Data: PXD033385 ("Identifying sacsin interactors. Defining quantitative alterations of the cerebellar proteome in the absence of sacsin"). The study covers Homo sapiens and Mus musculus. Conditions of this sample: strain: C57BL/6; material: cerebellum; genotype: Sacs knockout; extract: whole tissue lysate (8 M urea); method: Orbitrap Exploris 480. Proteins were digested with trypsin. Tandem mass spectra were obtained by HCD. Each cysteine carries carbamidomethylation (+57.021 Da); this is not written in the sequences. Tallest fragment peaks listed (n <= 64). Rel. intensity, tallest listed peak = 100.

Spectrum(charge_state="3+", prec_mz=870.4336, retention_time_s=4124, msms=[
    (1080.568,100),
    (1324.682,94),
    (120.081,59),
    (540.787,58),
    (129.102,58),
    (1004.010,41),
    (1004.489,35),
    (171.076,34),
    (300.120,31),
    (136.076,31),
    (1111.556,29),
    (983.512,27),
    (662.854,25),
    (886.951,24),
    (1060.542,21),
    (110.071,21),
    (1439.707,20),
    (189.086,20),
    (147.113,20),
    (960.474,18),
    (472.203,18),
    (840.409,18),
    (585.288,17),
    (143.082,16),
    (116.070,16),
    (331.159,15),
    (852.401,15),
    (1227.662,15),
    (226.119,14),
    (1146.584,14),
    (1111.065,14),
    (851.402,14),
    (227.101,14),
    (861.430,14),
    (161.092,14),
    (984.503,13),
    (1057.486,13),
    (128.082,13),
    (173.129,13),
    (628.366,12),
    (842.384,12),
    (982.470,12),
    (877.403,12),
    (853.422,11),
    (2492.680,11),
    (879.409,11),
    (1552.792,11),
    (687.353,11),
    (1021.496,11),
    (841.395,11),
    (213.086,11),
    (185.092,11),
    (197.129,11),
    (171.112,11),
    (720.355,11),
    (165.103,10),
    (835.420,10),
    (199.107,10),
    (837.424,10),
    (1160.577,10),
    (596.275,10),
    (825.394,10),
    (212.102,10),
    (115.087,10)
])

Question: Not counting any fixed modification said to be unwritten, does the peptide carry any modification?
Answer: No modification to report.

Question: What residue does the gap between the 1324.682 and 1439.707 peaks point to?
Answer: Taking the difference yields 115.025, in agreement with aspartate (D), residue mass 115.027.

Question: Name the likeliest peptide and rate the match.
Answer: STEATLSFGYLDPFPPEERPEVK 0.99

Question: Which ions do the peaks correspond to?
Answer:
- 147.113: y1
- 628.366: y5
- 983.512: y8
- 1080.568: y9
- 540.787: y9^2
- 1324.682: y11
- 662.854: y11^2
- 1439.707: y12
- 720.355: y12^2
- 1552.792: y13
- 886.951: y15^2
- 960.474: y16^2
- 1004.010: y17^2
- 1060.542: y18^2
- 1111.065: y19^2
- 1146.584: y20^2
- 189.086: b2
- 1057.486: b10
- 129.102: y1-H2O
- 171.076: b2-H2O
- 300.120: b3-H2O
- 472.203: b5-H2O
- 585.288: b6-H2O
- 161.092: a2
- 185.092: int(DP-CO)
- 199.107: int(PE-CO)
- 213.086: int(DP)
- 227.101: int(PE)
- 120.081: imm F
- 136.076: imm Y

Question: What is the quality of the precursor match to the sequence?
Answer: Computed m/z 870.4305, giving +3.6 ppm error.

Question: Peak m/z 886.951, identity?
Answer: The peak at m/z 886.951 is assigned to y15^2, which represents the last 15 residues (GYLDPFPPEERPEVK), charge 2+.